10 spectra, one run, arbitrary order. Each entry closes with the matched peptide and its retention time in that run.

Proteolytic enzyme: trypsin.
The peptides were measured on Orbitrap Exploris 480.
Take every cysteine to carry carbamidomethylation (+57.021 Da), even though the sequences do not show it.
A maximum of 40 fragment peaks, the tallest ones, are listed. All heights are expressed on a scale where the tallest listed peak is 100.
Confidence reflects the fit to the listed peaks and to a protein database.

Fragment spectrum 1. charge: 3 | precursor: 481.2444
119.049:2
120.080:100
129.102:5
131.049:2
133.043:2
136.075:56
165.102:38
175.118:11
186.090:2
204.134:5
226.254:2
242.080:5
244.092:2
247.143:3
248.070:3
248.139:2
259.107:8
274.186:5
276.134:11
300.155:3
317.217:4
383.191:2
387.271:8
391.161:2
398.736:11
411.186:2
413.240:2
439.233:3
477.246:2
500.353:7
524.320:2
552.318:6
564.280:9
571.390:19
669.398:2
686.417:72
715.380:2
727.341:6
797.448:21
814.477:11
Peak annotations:
m/z 120.080: F immonium
m/z 136.075: Y immonium
m/z 564.280: y5
m/z 727.341: y6
m/z 552.318: b4
m/z 204.134: y2
m/z 129.102: y1-18
m/z 317.217: y3
m/z 248.070: int(SC)
m/z 439.233: b3
m/z 715.380: b5
m/z 477.246: y4
m/z 524.320: a4
m/z 133.043: C(cam) immonium
Best candidate: KFYIYYSCLGK 99%
RT (min): 21.9

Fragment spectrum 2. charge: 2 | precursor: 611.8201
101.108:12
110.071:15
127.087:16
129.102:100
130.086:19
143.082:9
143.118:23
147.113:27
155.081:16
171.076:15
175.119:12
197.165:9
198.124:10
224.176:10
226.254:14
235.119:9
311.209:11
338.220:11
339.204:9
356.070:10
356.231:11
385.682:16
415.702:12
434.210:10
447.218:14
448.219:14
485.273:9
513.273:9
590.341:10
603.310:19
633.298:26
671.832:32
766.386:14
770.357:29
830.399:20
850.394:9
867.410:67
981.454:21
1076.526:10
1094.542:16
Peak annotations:
m/z 129.102: y1-18
m/z 867.410: y7
m/z 770.357: y6
m/z 147.113: y1
m/z 633.298: y5
m/z 981.454: y8
m/z 603.310: precursor-17^2+
m/z 130.086: y1-17
m/z 1094.542: y9
m/z 385.682: y6^2+
m/z 110.071: H immonium
m/z 447.218: y4
m/z 101.108: a1
m/z 338.220: b3-18
m/z 356.231: b3
m/z 434.210: y7^2+
m/z 1076.526: b9
m/z 224.176: b2-18
m/z 590.341: b5
m/z 339.204: b3-17
m/z 235.119: int(PH)
Best candidate: KLNPHWNGEK 99%
RT (min): 8.8

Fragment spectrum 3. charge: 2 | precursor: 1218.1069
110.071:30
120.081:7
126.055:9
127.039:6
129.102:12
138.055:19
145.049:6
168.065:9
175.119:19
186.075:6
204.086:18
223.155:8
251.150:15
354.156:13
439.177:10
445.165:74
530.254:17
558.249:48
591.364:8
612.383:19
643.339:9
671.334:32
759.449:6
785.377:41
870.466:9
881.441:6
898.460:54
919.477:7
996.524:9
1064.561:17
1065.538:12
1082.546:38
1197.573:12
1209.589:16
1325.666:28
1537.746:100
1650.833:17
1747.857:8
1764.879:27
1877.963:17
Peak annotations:
m/z 1537.746: y12
m/z 445.165: b3
m/z 898.460: b7
m/z 558.249: b4
m/z 785.377: b6
m/z 1082.546: y8
m/z 671.334: b5
m/z 110.071: H immonium
m/z 1325.666: y10
m/z 1764.879: y14
m/z 175.119: y1
m/z 612.383: y5
m/z 1064.561: y17^2+
m/z 1877.963: y15
m/z 530.254: a4
m/z 1650.833: y13
m/z 1209.589: precursor-17^2+
m/z 251.150: int(HL)
m/z 1197.573: y9
m/z 870.466: a7
m/z 643.339: a5
m/z 1747.857: y14-17
m/z 223.155: int(HL-28)
m/z 919.477: y7
m/z 120.081: F immonium
m/z 759.449: y6
m/z 881.441: b7-17
Best candidate: FCHLLNLPDKDYCFPNILR 99%
RT (min): 28.6

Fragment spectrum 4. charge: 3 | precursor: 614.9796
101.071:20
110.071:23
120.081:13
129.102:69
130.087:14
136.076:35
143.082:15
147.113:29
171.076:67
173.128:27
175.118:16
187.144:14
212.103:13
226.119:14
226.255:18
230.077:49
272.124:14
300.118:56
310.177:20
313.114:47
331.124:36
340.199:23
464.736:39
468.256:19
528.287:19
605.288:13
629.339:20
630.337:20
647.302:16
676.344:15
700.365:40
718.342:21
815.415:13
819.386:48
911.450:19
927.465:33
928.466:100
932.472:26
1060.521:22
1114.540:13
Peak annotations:
m/z 129.102: y1-18
m/z 230.077: b2
m/z 819.386: y7
m/z 313.114: b3-18
m/z 700.365: y12^2+
m/z 331.124: b3
m/z 136.076: Y immonium
m/z 147.113: y1
m/z 932.472: y8
m/z 340.199: int(PNK)
m/z 1060.521: y9
m/z 718.342: y6
m/z 310.177: y2
m/z 101.071: Q immonium
m/z 468.256: int(PNKQ)
m/z 911.450: b8
m/z 647.302: y5
m/z 130.087: y1-17
m/z 272.124: y4-17^2+
Best candidate: DNTIPNKQITASSYYK 99%
RT (min): 16.7

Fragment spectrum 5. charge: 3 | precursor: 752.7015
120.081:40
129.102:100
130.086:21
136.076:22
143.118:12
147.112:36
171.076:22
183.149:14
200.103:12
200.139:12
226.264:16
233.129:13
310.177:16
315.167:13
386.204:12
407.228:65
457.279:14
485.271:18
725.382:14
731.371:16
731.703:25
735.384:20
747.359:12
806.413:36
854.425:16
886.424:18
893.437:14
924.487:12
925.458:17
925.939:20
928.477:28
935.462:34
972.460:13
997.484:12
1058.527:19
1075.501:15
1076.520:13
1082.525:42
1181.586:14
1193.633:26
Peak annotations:
m/z 129.102: y1-18
m/z 407.228: y3
m/z 1082.525: y9
m/z 120.081: F immonium
m/z 147.112: y1
m/z 806.413: y7
m/z 935.462: y8
m/z 928.477: b10
m/z 731.703: precursor-64^3+ isotope
m/z 136.076: Y immonium
m/z 130.086: y1-17
m/z 735.384: y6
m/z 485.271: b5
m/z 886.424: y16^2+
m/z 925.458: b18^2+
m/z 731.371: precursor-64^3+
m/z 854.425: b9-17
m/z 310.177: y2
m/z 1075.501: b11
m/z 1181.586: y10
m/z 457.279: a5
m/z 315.167: b3
m/z 386.204: b4
m/z 200.139: b2
Best candidate: KADAVTLDGGM(+15.99)VFEAGRDPYK 99%
RT (min): 19.8

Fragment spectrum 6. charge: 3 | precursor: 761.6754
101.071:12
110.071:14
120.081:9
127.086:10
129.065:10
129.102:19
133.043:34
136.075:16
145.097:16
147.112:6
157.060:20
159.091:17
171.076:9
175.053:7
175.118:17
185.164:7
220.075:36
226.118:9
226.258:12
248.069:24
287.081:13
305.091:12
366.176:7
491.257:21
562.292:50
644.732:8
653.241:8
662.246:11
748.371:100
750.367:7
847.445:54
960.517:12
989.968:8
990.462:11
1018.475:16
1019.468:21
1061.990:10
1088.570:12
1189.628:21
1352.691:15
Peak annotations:
m/z 748.371: y6
m/z 847.445: y7
m/z 562.292: y5
m/z 220.075: a2
m/z 133.043: a1
m/z 248.069: b2
m/z 1189.628: y10
m/z 491.257: y4
m/z 175.118: y1
m/z 159.091: W immonium
m/z 1018.475: y17^2+
m/z 136.075: Y immonium
m/z 1352.691: y11
m/z 110.071: H immonium
m/z 287.081: b3-18
m/z 960.517: y8
m/z 305.091: b3
m/z 101.071: Q immonium
m/z 662.246: b11^2+
m/z 990.462: y16^2+ isotope
m/z 1061.990: y18^2+
m/z 989.968: y16^2+
m/z 653.241: b11-18^2+
m/z 366.176: y6-17^2+
Best candidate: CSGPMCTHYTQIVWATTNR 99%
RT (min): 22.9

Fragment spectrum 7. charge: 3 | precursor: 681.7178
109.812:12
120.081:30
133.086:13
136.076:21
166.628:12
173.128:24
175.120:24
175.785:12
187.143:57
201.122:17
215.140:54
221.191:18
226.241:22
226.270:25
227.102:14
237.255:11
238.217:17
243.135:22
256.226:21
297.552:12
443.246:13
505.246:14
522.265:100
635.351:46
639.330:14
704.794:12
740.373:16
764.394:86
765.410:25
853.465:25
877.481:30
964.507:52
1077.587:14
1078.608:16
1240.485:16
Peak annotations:
m/z 522.265: y4
m/z 764.394: y6
m/z 187.143: a2
m/z 215.140: b2
m/z 964.507: y8
m/z 635.351: y5
m/z 877.481: y7
m/z 853.465: b8
m/z 175.120: y1
m/z 173.128: int(LS-28)
m/z 243.135: int(EI)
m/z 136.076: Y immonium
m/z 201.122: int(LS)
m/z 740.373: b7
m/z 505.246: y4-17
m/z 227.102: int(PE)
m/z 1077.587: y9
Best candidate: TLLGPEEILLSIEIPYSR 99%
RT (min): 31.9

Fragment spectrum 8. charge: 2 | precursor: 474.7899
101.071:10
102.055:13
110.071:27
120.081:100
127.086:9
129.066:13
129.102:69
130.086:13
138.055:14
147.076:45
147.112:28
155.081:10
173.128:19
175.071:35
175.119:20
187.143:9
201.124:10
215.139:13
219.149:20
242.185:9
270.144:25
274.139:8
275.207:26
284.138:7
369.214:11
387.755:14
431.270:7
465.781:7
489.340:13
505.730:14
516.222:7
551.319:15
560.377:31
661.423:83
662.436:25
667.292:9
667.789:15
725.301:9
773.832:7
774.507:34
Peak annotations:
m/z 661.423: y6
m/z 129.102: y1-18
m/z 147.076: a2
m/z 175.071: b2
m/z 774.507: y7
m/z 560.377: y5
m/z 147.112: y1
m/z 275.207: y2
m/z 270.144: b3-18
m/z 173.128: int(SL-28)
m/z 387.755: y7^2+
m/z 130.086: y1-17
m/z 489.340: y4
m/z 215.139: int(LT)
m/z 201.124: int(SL)
m/z 242.185: int(IK)
m/z 187.143: int(LT-28)
m/z 274.139: int(TAT)
m/z 431.270: y8^2+
m/z 465.781: precursor-18^2+
Best candidate: SSLTATIKK 99%
RT (min): 9.4

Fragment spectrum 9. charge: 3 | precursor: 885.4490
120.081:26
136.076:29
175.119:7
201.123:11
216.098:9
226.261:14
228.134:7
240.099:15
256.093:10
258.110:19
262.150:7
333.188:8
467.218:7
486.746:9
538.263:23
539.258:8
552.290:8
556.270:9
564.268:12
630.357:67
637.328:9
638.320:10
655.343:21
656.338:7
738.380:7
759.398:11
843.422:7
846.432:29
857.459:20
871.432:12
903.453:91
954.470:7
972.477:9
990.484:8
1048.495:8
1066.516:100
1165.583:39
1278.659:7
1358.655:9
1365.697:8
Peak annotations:
m/z 1066.516: y10
m/z 903.453: y9
m/z 630.357: y6
m/z 1165.583: y11
m/z 136.076: Y immonium
m/z 846.432: y8
m/z 120.081: F immonium
m/z 538.263: b5-18
m/z 655.343: b6
m/z 258.110: b2
m/z 240.099: b2-18
m/z 759.398: y7
m/z 201.123: int(VT)
m/z 638.320: b6-17
m/z 1358.655: b13-18
m/z 556.270: b5
m/z 637.328: b6-18
m/z 972.477: b9-18
m/z 990.484: b9
m/z 1048.495: y10-18
m/z 333.188: y3
m/z 1365.697: y13
m/z 262.150: y2
m/z 175.119: y1
m/z 228.134: int(IN)
m/z 1278.659: y12
m/z 738.380: b7-18
m/z 843.422: b8
Best candidate: EQINAVTSFLDASLVYGSEPSLASR 99%
RT (min): 31.6

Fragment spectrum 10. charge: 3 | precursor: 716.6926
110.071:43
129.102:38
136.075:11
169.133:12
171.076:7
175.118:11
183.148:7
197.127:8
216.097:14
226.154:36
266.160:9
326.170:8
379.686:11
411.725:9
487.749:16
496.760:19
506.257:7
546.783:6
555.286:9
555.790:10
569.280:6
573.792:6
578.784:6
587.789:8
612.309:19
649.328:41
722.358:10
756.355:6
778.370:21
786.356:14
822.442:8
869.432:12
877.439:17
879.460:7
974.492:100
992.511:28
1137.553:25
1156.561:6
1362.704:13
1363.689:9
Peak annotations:
m/z 974.492: y8
m/z 110.071: H immonium
m/z 649.328: y5
m/z 226.154: int(PK)
m/z 1137.553: y9
m/z 778.370: y6
m/z 877.439: y7
m/z 487.749: y8^2+
m/z 786.356: b6
m/z 1362.704: y11
m/z 169.133: int(PV-28)
m/z 175.118: y1
m/z 136.075: Y immonium
m/z 722.358: b6-64
m/z 266.160: b2
m/z 587.789: b9^2+
m/z 326.170: int(PVE)
m/z 197.127: int(PV)
m/z 506.257: b8^2+
m/z 1156.561: b9-18
m/z 578.784: b9-18^2+
m/z 569.280: y9^2+
Best candidate: HKEM(+15.99)PFPKYPVEPFTER 98%
RT (min): 17.4